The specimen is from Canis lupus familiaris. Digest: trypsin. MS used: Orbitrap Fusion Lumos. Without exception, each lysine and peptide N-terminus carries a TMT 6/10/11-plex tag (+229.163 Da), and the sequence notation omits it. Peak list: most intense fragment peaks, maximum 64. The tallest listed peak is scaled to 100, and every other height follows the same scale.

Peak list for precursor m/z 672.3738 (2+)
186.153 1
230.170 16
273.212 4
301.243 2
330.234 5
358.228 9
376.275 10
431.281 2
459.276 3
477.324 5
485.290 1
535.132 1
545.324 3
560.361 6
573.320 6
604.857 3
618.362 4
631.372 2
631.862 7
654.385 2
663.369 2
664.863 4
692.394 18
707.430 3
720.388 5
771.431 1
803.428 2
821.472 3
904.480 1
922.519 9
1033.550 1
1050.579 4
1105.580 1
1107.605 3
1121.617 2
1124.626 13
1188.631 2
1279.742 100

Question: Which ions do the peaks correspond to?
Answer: 376.275 y1 | 477.324 y2 | 771.431 y4 | 358.228 b1 | 459.276 b2 | 573.320 b3 | 720.388 b4 | 560.361 y3-CH4SO | 707.430 y4-CH4SO | 821.472 y5-CH4SO | 922.519 y6-CH4SO | 803.428 b5-CH4SO | 330.234 a1 | 431.281 a2 | 545.324 a3 | 692.394 a4 | 663.369 precursor-H2O^2+ | 230.170 tag ion

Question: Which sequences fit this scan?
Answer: QTNFM[Oxidation]TK 0.99

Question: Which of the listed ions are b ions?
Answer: b1, b2, b3 and b4.